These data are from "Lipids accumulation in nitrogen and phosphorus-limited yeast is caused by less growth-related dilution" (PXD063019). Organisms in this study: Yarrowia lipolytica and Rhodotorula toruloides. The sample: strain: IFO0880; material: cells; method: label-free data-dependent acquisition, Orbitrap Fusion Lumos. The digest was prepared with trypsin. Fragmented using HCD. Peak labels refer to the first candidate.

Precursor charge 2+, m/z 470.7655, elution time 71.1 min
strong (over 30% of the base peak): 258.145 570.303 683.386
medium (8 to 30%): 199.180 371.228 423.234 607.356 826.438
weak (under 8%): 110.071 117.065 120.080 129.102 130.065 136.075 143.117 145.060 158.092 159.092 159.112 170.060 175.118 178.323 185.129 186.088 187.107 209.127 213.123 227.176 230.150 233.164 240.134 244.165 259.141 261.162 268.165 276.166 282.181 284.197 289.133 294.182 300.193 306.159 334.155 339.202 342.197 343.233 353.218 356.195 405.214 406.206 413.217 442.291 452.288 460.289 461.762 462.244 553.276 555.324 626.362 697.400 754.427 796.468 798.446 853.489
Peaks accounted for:
mz,ion
175.118,y1
276.166,y2
423.234,y3
570.303,y4
683.386,y5
342.197,y5^2
796.468,y6
853.489,y7
145.060,b2
258.145,b3
371.228,b4
158.092,y1-NH3
259.141,y2-NH3
406.206,y3-NH3
553.276,y4-NH3
240.134,b3-H2O
353.218,b4-H2O
117.065,a2
230.150,a3
343.233,a4
461.762,prec-H2O^2
199.180,int(LI-CO)
227.176,int(LI)
284.197,int(GLI)
120.080,Imm-F
Candidate: SGLIFFTR, secure
PTMs: none | Molecular formula: C45H69N11O11 | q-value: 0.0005 | Residues whose order the peaks leave open: none